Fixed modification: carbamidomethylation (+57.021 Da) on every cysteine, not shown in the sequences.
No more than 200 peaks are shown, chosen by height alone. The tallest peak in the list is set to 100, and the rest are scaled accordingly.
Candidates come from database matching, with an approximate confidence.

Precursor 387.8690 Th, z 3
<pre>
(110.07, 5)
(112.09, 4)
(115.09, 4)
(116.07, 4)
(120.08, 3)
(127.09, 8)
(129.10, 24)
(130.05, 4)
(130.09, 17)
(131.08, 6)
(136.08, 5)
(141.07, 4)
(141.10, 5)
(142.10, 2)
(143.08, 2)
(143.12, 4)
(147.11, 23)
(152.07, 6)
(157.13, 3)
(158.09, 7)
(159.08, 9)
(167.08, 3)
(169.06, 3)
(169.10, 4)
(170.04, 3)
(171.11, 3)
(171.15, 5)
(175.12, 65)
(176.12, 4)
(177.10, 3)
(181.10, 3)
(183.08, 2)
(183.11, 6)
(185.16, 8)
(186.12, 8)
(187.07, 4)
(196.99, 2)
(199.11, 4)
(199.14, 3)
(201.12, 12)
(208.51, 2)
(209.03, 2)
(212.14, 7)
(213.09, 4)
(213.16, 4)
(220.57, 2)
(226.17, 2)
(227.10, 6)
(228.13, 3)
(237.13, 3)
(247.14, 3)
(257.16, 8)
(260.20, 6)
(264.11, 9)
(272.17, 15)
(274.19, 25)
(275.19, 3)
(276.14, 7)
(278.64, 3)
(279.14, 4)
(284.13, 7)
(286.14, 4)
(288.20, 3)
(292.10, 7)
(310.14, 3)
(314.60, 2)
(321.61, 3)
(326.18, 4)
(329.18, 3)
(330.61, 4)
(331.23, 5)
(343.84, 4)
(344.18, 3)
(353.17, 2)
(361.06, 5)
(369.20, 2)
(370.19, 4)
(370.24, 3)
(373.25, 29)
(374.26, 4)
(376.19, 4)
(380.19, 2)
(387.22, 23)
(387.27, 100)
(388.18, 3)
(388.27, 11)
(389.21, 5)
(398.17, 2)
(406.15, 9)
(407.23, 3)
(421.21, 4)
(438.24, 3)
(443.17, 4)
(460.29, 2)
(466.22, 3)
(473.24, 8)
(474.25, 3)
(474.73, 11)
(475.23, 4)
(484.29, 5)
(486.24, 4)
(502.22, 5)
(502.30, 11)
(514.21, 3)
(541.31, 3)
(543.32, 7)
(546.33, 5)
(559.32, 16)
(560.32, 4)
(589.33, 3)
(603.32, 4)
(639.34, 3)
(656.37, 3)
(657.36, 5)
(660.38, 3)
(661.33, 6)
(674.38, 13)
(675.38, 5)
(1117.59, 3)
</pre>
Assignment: KM[Oxidation]PETGEVVR (99%)
Modified residues: oxidation on M2; Theoretical neutral mass: 1160.5860 Da; Cleavages seen: 7 of 9
Peak assignments: immonium R-NH3 112.09, y1-NH3 158.09, y1 175.12, y1 iso1 176.12, b2-CH4SO 212.14, y2-NH3 257.16, y2 274.19, y2 iso1 275.19, b2 276.14, internal GEV 286.14, y3 373.25, y3 iso1 374.26, y4-H2O 484.29, b4 502.22, y4 502.30, internal PETGE 514.21, y5-H2O 541.31, y5 559.32, y6 660.38

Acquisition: The protein sample was treated with trypsin for digestion. Run on Q Exactive, fragmented with HCD.